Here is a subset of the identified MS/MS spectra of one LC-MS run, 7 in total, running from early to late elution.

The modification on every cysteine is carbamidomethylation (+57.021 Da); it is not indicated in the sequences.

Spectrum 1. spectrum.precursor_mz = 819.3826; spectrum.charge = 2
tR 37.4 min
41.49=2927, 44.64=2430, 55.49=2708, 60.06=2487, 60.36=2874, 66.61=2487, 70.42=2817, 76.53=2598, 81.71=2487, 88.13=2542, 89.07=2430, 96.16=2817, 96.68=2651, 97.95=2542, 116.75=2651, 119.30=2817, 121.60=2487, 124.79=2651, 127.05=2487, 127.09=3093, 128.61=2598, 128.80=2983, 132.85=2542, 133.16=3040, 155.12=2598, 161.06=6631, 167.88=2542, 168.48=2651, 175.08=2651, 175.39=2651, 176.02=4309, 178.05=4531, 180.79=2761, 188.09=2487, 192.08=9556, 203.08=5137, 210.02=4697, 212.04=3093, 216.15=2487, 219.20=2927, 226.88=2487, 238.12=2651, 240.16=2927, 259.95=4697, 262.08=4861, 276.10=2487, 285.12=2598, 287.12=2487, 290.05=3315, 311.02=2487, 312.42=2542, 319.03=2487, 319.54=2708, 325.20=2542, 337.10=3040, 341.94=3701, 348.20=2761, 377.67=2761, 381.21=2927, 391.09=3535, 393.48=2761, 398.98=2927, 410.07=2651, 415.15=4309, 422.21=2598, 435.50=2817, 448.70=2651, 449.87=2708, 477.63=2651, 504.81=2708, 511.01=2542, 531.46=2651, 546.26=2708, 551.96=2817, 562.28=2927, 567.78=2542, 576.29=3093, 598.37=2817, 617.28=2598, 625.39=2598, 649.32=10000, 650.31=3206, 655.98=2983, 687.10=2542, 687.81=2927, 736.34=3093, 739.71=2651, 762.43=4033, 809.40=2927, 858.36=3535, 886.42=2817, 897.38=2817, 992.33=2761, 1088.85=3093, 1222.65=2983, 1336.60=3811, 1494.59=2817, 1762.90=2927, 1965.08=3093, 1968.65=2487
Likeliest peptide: AMVNM[Oxidation]QGQLSNTEAK (strong, 90%)
Monoisotopic mass: 1636.7549 Da | Error: -2.6 ppm | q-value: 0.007 | Protein match: Uncharacterized protein (CHLRE_06g259100v5, A0A2K3DMK6)
Assigned peaks: 649.32: y_6; 203.08: b_2; 1336.60: y_12; 858.36: b_8-H2O; 562.28: y_5

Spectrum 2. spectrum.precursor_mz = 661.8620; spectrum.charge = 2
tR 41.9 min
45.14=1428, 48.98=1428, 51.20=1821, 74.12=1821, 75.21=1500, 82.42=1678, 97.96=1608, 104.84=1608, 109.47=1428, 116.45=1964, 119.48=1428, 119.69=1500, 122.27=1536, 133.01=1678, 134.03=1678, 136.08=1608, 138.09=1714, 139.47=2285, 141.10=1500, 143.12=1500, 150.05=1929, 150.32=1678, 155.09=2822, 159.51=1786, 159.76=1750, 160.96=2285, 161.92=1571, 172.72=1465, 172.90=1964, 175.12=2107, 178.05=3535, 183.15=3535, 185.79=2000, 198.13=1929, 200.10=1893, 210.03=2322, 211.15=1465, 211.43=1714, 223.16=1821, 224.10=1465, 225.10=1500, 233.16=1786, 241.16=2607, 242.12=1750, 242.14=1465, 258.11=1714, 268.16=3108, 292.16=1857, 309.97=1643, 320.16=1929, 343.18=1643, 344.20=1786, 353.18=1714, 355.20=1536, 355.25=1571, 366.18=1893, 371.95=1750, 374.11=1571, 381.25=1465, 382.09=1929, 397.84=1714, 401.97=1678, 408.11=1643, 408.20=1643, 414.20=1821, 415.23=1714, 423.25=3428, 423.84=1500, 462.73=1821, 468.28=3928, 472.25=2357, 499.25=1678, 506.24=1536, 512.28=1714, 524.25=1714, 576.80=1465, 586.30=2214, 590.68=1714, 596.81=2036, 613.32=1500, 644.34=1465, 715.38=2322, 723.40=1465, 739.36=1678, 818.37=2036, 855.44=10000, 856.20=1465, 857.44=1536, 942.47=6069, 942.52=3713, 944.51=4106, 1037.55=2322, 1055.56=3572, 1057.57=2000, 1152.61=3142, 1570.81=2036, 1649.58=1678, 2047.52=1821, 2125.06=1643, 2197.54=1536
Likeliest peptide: LGPLSPAQQQQR (strong, 90%)
Monoisotopic mass: 1321.7102 Da | Error: -0.6 ppm | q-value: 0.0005 | Protein match: Uncharacterized protein (CHLRE_11g467757v5, A0A2K3D7X7)
Assigned peaks: 855.44: y_7; 942.47: y_8; 468.28: b_5; 1055.56: y_9; 1152.61: y_10; 268.16: b_3; 1037.55: y_9-H2O; 175.12: y_1; 596.81: y_11-NH3++; 381.25: b_4; 576.80: y_10++

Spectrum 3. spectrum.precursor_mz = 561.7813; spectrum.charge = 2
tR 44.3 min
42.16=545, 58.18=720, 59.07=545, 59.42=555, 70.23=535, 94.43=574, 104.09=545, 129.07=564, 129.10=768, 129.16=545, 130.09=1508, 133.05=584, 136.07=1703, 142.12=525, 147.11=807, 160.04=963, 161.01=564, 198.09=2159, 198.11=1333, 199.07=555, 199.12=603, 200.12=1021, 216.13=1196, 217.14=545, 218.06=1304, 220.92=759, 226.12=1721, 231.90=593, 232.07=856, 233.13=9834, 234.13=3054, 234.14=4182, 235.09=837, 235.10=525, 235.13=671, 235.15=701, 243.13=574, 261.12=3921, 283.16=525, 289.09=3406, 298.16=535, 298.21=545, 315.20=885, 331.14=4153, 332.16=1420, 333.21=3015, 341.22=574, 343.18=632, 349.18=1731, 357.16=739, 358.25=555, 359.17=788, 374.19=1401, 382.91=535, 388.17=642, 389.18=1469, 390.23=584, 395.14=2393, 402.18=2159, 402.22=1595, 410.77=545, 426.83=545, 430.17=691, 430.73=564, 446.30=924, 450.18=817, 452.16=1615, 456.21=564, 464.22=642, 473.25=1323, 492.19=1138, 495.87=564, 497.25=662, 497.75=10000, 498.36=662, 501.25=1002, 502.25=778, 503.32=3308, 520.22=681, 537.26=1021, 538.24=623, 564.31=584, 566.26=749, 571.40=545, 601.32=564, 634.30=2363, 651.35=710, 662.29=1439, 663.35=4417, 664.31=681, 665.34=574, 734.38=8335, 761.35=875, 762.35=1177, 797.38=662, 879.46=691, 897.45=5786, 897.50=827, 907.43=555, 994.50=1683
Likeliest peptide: GAPYACGLVSK (very strong, 99%)
Monoisotopic mass: 1121.5539 Da | Error: -5.2 ppm | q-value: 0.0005 | Protein match: TNase-like domain-containing protein (CHLRE_01g048150v5, A0A2K3E7W0)
Assigned peaks: 497.75: y_9++; 734.38: y_7; 897.45: y_8; 663.35: y_6; 234.14: y_2; 331.14: CGL internal; 289.09: ACG internal; 503.32: y_5; 333.21: y_3; 402.18: ACGL internal; 226.12: b_3; 136.07: Y immonium; 994.50: y_9; 452.16: YACG internal; 130.09: y_1-NH3; 389.18: b_4; 662.29: PYACGL internal; 216.13: y_2-H2O; 492.19: PYAC internal; 446.30: y_4; 315.20: y_3-H2O; 147.11: y_1; 129.10: y_1-H2O; 129.07: b_2

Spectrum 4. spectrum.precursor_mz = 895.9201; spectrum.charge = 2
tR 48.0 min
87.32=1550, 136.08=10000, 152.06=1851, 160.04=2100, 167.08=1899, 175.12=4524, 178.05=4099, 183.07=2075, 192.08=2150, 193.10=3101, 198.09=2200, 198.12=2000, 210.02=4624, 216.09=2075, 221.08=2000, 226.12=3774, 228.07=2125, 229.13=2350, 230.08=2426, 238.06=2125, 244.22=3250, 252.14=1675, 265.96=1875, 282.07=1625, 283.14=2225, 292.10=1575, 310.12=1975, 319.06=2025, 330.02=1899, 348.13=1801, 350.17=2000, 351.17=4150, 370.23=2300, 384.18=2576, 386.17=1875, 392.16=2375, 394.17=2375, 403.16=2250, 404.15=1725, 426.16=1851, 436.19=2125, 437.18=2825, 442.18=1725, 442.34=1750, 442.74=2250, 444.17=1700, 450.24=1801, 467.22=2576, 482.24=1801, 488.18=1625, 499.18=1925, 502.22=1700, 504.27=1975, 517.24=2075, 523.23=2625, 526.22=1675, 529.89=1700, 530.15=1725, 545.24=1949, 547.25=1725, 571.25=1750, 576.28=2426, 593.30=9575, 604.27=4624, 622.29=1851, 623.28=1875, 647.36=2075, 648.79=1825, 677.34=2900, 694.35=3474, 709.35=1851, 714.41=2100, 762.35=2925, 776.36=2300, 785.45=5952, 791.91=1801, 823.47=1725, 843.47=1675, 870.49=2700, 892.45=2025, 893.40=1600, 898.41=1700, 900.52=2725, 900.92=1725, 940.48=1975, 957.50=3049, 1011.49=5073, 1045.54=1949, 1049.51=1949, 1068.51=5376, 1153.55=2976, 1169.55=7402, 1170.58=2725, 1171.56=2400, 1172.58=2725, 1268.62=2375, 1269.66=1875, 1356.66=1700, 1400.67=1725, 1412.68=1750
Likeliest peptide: TGGYGSVTGPYGTPSYAR (very strong, 99%)
Monoisotopic mass: 1789.8271 Da | Error: -0.8 ppm | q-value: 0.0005 | Protein match: Uncharacterized protein (CHLRE_12g547651v5, A0A2K3D6F9)
Assigned peaks: 136.08: Y immonium; 593.30: y_5; 1169.55: y_11; 1068.51: y_10; 1011.49: y_9; 604.27: b_7-H2O; 175.12: y_1; 694.35: y_6; 762.35: b_9-H2O; 677.34: y_6-NH3; 576.28: y_5-NH3; 1268.62: y_12; 229.13: y_2-NH3; 198.09: b_3-H2O; 436.19: b_5; 622.29: b_7; 1412.68: y_14

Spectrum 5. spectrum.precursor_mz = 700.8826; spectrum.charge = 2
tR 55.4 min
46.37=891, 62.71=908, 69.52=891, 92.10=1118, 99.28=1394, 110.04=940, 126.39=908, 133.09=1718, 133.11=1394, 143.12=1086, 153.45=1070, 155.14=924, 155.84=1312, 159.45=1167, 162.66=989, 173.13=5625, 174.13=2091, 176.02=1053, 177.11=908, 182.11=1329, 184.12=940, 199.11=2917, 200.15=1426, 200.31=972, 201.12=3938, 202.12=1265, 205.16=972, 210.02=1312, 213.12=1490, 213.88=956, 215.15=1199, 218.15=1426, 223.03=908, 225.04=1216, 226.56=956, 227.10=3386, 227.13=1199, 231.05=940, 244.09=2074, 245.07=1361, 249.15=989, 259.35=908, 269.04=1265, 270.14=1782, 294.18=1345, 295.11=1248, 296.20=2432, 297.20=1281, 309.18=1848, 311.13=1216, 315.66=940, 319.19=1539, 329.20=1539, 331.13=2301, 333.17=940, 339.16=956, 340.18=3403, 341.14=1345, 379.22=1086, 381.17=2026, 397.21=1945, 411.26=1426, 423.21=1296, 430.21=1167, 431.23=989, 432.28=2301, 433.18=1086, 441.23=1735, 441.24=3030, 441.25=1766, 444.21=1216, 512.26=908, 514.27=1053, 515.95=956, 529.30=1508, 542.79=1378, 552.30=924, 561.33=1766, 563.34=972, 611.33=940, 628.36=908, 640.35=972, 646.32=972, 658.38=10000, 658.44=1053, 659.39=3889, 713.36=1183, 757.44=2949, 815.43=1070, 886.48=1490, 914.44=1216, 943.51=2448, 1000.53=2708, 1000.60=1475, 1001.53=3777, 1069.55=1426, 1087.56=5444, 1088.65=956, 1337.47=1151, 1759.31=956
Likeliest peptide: LSLSGGEVPELTAK (very strong, 99%)
Monoisotopic mass: 1399.7559 Da | Error: -3.7 ppm | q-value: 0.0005 | Protein match: Uncharacterized protein (CHLRE_01g005813v5, A0A2K3E526)
Assigned peaks: 658.38: y_6; 173.13: a_2; 1087.56: y_11; 201.12: b_2; 340.18: PEL internal; 757.44: y_7; 1000.53: y_10; 943.51: y_9; 296.20: b_3-H2O; 432.28: y_4; 244.09: GGE internal; 561.33: y_5; 886.48: y_8; 218.15: y_2; 1069.55: y_11-H2O; 379.22: y_7++; 640.35: y_6-H2O

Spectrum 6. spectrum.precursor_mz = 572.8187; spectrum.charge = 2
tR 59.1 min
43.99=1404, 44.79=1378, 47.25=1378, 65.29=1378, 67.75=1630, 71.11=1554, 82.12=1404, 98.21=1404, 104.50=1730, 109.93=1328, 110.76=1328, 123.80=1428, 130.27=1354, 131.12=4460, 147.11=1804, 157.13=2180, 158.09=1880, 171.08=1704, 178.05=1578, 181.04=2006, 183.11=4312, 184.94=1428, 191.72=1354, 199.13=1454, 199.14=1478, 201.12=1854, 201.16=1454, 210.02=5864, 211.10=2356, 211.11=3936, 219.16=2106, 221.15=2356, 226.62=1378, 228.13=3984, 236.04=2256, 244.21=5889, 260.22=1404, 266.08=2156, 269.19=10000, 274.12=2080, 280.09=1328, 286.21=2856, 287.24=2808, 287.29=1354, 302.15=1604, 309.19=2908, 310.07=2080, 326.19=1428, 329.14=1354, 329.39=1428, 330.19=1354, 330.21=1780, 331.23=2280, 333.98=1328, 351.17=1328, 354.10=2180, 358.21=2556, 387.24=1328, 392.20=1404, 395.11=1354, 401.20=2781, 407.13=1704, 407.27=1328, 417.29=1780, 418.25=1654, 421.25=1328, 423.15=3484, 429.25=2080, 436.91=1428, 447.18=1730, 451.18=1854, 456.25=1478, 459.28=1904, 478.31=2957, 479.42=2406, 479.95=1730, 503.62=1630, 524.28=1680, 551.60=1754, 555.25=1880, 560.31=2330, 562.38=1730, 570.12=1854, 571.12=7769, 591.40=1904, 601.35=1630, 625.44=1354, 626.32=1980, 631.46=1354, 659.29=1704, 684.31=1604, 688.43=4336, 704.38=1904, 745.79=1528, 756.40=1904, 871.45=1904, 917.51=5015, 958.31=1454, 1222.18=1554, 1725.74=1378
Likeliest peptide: LNNDPLFAIK (strong, 90%)
Monoisotopic mass: 1143.6288 Da | Error: -5.2 ppm | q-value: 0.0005 | Protein match: CBF1-interacting co-repressor CIR N-terminal domain-containing protein (CHLRE_01g021400v5, A0A2K3E660)
Assigned peaks: 917.51: y_8; 688.43: y_6; 228.13: b_2; 211.11: b_2-NH3; 478.31: y_4; 591.40: y_5; 147.11: y_1

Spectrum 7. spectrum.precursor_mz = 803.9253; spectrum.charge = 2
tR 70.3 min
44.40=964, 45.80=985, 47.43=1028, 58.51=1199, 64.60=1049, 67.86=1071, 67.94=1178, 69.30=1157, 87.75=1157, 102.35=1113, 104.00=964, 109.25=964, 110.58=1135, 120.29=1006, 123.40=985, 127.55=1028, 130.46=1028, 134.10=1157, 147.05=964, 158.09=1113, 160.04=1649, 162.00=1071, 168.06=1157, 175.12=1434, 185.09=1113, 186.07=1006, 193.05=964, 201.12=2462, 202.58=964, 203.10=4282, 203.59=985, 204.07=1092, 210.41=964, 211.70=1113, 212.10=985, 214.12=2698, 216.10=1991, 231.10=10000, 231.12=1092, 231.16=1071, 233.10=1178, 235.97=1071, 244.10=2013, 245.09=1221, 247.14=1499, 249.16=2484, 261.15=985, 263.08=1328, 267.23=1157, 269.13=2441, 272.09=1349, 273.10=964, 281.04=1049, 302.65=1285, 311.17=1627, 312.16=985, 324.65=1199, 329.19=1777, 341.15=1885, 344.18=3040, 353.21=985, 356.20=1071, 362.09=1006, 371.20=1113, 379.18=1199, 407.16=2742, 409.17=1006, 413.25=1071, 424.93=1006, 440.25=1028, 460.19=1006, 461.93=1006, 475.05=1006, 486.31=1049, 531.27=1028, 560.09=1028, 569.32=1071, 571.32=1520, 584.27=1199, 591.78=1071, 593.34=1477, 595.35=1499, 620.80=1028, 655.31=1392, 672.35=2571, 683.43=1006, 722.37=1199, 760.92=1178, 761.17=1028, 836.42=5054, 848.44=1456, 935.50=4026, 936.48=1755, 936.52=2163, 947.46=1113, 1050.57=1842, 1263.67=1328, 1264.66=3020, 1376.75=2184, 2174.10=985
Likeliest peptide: TELSQLVNEYIAAR (strong, 90%)
Monoisotopic mass: 1605.8362 Da | Error: -0.1 ppm | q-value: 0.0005 | Protein match: CBM20 domain-containing protein (CHLRE_09g394510v5, A0A2K3DEG4)
Assigned peaks: 231.10: b_2; 836.42: y_7; 203.10: a_2; 935.50: y_8; 344.18: b_3; 672.35: b_6; 1376.75: y_12; 593.34: y_5; 175.12: y_1; 1263.67: y_11; 158.09: y_1-NH3; 413.25: y_4-NH3

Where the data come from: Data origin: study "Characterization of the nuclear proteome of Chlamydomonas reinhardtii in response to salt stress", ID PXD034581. organism=Chlamydomonas reinhardtii. The study examines how the green alga Chlamydomonas reinhardtii adapts to moderate salt stress, which raises neutral lipid content without slowing growth. Exponential-phase cultures were given 0.1 M NaCl or plain TAP medium for 24 hours, and the nuclear proteome was compared in three biological replicates per condition. Nuclei isolated and nuclear proteins extracted (CelLytic PN kit); DTT reduction, iodoacetamide alkylation, trypsin digestion, C18 STAGE-tip desalting; nanoLC (Acquity, BEH130 C18, 85 min gradient) with CaptiveSpray on a Q-TOF maXis 3G, LC-MS/MS. Sample details: strain: CC-503 cw92 mt+; material: cells; extract: nuclear proteins; medium: TAP medium; time: 24 h. Proteins were proteolysed with trypsin. Instrument for these spectra: maXis.